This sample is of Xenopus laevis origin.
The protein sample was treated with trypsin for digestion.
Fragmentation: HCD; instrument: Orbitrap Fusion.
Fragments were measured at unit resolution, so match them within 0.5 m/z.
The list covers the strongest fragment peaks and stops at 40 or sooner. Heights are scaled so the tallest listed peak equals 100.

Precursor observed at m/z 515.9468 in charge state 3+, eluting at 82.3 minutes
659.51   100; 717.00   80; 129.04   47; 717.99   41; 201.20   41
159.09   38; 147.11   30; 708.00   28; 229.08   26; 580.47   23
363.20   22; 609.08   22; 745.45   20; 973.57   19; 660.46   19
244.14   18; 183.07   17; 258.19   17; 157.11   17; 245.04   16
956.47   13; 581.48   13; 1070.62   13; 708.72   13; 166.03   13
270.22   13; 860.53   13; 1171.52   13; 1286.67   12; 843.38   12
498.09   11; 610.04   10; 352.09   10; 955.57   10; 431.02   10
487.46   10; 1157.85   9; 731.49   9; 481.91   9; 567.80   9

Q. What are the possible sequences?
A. IDTGWLDRLISEK
Conf.: 99%

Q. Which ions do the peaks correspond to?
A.
ion	m/z
y1-H2O	129.04
y1	147.11
imm W	159.09
a2	201.20
b2	229.08
y2-H2O	258.19
y3	363.20
y7++	431.02
y8++	487.46
y9++	580.47
y10++	609.08
y11++	659.51
y12-H2O++	708.00
y12++	717.00
y6	745.45
y7	860.53
y8-H2O	955.57
y8	973.57
b9	1070.62

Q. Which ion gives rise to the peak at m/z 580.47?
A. The signal at m/z 580.47 is annotated y9++: the last 9 residues (WLDRLISEK), charge 2+.

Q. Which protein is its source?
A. acetyl-CoA carboxylase (acaca.L, A0A8J1M974), residues 607 to 619; it is shared, with other genes numbering 1.

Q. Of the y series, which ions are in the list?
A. y1, y3, y6, y7, y8, y9, y10, y11 and y12.

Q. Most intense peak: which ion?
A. Identity of m/z 659.51: y11++ - the last 11 residues (TGWLDRLISEK), charge 2+.